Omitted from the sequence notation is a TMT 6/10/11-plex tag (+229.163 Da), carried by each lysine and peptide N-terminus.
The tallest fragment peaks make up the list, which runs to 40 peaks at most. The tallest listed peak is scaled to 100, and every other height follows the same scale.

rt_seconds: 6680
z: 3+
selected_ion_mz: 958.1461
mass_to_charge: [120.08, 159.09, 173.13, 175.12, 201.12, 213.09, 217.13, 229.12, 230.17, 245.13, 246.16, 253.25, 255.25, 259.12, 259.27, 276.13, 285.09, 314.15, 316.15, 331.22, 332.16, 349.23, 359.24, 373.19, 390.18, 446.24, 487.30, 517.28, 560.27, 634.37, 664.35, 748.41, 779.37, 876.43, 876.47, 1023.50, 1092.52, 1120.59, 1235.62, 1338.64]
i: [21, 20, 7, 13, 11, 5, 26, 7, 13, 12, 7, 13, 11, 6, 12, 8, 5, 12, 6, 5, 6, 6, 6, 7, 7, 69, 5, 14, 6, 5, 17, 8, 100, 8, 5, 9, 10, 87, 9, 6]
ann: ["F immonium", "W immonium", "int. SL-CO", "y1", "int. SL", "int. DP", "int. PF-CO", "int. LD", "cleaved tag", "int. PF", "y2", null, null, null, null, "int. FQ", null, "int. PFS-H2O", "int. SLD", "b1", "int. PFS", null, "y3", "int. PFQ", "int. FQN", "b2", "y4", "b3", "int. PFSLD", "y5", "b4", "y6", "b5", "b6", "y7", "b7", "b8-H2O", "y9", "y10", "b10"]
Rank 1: TN[Deamidated]AFDPFSLDLWDPFQNFQLAR - almost certain, 99%
Mods: deamidation on N2
Molecular formula: C132[13C]4H191N30[15N]O38
Calculated mass: 2871.4071 Da
Precursor mass error: +3.3 ppm
Bond coverage: 17 of 21
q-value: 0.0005
Order taken from the database: S8-D10, L11-W12, P14-F15

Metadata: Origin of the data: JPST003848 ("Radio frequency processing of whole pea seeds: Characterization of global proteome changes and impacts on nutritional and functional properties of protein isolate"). Sample: Lathyrus oleraceus subsp. oleraceus. Sample conditions: material: seed protein isolate. Digestion of the proteins employed trypsin. Tandem mass spectra were obtained on Q Exactive.